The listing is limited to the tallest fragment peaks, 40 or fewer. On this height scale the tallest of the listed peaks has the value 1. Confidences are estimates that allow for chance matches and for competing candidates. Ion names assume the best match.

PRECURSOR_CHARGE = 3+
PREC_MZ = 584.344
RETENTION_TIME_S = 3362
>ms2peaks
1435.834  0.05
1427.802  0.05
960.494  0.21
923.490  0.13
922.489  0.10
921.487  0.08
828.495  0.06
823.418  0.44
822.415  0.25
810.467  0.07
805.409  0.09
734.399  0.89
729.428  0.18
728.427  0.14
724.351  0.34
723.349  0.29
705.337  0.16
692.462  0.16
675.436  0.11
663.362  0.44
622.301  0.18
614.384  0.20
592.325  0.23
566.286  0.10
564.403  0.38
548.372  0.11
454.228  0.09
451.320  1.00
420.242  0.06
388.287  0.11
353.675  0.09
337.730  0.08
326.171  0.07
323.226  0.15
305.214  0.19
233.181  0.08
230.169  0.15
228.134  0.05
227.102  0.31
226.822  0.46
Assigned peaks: y1 = 451.320, b5 = 734.399, b4 = 663.362, y2 = 564.403, int(PE) = 227.102, b3 = 592.325, b7 = 960.494, intact tag = 305.214, y3 = 692.462, y3-NH3 = 675.436, int(PEVQ) = 454.228, int(PEV) = 326.171, int(VQ) = 228.134
What it could be:
#1 [+304.2071]-GTEAAPEVQIK[+304.2071]	firm
Molecular formula: C65[13C]14H133N15[15N]4O24
Matched intensity: 50%
Backbone bonds with an ion: 7 of 10
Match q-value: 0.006
From protein: Bdellovibrio beta-sandwich domain-containing protein (Bd1859, Q6MLZ4)
Taxon: Bdellovibrio bacteriovorus
Measured neutral mass: 1750.010 Da

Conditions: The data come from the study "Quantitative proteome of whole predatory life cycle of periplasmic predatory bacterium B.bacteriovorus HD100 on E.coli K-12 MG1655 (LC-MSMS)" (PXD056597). The sample analysed here came from Bdellovibrio bacteriovorus HD100. Recorded for this sample: strain: HD100 and K-12 MG1655; material: cell pellet; genotype: wild type; medium: Ca/HEPES buffer. Digestion was done with trypsin. The spectra were recorded on Orbitrap Fusion Lumos.